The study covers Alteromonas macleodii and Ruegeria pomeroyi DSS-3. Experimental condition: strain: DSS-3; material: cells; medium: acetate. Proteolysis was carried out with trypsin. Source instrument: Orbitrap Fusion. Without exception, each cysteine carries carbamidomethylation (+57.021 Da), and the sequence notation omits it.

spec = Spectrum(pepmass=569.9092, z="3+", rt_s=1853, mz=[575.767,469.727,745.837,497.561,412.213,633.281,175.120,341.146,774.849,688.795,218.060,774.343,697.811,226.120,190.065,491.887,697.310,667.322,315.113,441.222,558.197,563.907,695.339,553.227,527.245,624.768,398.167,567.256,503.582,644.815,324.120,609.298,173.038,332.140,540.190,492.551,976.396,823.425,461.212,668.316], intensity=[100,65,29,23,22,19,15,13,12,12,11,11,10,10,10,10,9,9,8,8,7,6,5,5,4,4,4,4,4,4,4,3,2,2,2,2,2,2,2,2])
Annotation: y_1 (175.12), a_2 (190.07), b_2 (218.06), int. PQ (226.12), b_3 (315.11), int. PQD (341.15), int. GPQD (398.17), y_6(2+) (412.21), y_3 (441.22), y_7-NH3(2+) (461.21), y_7(2+) (469.73), y_12(3+) (497.56), y_8(2+) (527.25), b_5-H2O (540.19), int. PQDPD (553.23), b_5 (558.20), parent-H2O(3+) (563.91), y_9-NH3(2+) (567.26), y_9(2+) (575.77), y_10-NH3(2+) (624.77), y_10(2+) (633.28), y_5 (667.32), y_11-NH3(2+) (688.80), y_11(2+) (697.31), y_11(2+)+i (697.81), y_12(2+) (745.84), y_13(2+) (774.34), y_13(2+)+i (774.85), y_6 (823.43)
First choice: CGPQDPDDRPEHER
Estimated confidence: near certain
Close rivals: none close
Mods: only the fixed ones
Formula: C67H102N24O27S
Calculated monoisotopic mass: 1706.7067 Da
Share of listed intensity explained: 91%
Bonds covered: 11 of 13
Neutral mass: 1706.706 Da
Order taken from the database: P10-E11, H12-E13